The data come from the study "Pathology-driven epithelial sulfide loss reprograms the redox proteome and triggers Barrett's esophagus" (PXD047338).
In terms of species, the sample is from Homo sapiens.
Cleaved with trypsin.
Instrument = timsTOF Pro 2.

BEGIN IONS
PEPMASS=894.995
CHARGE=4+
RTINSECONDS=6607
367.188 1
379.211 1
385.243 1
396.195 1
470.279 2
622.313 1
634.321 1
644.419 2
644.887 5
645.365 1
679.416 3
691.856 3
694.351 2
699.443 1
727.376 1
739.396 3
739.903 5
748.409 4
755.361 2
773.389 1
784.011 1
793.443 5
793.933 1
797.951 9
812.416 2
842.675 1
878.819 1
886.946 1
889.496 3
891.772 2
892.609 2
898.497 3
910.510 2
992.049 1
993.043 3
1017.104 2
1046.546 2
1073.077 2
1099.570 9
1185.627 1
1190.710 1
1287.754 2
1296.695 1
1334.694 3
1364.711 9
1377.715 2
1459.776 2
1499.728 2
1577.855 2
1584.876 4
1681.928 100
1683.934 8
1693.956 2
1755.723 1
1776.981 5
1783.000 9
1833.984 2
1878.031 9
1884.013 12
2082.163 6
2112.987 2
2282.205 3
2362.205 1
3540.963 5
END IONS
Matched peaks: 1681.928 (y(16)) | 1884.013 (y(18)) | 1364.711 (b(14)-H2O) | 797.951 (b(16)++) | 1783.000 (y(17)) | 1099.570 (b(11)) | 1878.031 (b(19)-H2O) | 2082.163 (y(20)) | 739.903 (b(15)-NH3++) | 1776.981 (b(18)-H2O) | 748.409 (b(15)++) | 1584.876 (y(15)) | 739.396 (b(15)-H2O++) | 691.856 (b(14)++) | 889.496 (b(18)-NH3++) | 1577.855 (b(16)-NH3) | 1693.956 (b(17)) | 1287.754 (y(12)) | 1190.710 (y(11)) | 1185.627 (b(24)-NH3++) | 992.049 (y(19)++) | 385.243 (b(4))
Likeliest peptide: VTALVGDREGTPVSIVVTTPPEAPPALGTLHVVQR (confidence 90%)
Theoretical neutral mass: 3575.9675 Da
Backbone bonds with an ion: 11 of 34
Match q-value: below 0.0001
Protein match: Collagen alpha-1(VII) chain (COL7A1, Q02388)
Organism: Homo sapiens
Precursor neutral mass: 3575.951 Da
Stretches of unproven order: V1-L4, V5-T11, P12-S14, P21-A23, P25-R35